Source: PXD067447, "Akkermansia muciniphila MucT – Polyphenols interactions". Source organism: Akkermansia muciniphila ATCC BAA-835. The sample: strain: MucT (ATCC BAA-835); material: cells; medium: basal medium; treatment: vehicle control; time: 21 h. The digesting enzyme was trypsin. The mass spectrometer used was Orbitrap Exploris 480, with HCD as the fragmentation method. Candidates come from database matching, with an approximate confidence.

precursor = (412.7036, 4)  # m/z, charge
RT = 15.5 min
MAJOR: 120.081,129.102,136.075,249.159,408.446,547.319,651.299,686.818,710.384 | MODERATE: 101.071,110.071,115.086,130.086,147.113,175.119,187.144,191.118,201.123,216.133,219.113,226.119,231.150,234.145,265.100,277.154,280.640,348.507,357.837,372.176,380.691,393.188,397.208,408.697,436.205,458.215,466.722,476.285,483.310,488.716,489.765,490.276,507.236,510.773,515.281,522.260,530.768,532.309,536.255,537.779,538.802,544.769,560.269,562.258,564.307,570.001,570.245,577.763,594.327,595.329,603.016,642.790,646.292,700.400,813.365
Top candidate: KFAFERDGHYYSK - almost certain, 99%
Mods: none
Matched intensity: 52%
Bond coverage: 8 of 12
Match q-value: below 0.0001
From protein: Uncharacterized protein (Amuc_0464, B2UNJ0)
Protein positions: 54-66
Organism: Akkermansia muciniphila
Observed mass: 1646.785 Da
Order not fixed by the main ion series: E5-H9
Ions assigned: 136.075 is imm. Y; 120.081 is imm. F; 129.102 is y1-H2O; 651.299 is y10^2; 686.818 is y11^2; 408.446 is prec-NH3^4; 408.697 is prec-NH3^4 isotope; 507.236 is y12^3; 234.145 is y2; 191.118 is FA-CO internal; 458.215 is y11^3; 397.208 is y3; 110.071 is imm. H; 147.113 is y1; 560.269 is y4; 536.255 is b9-NH3^2; 544.769 is b9^2; 130.086 is y1-NH3; 577.763 is y9^2; 216.133 is y2-H2O; 219.113 is FA internal; 280.640 is y4^2; 642.790 is y10-NH3^2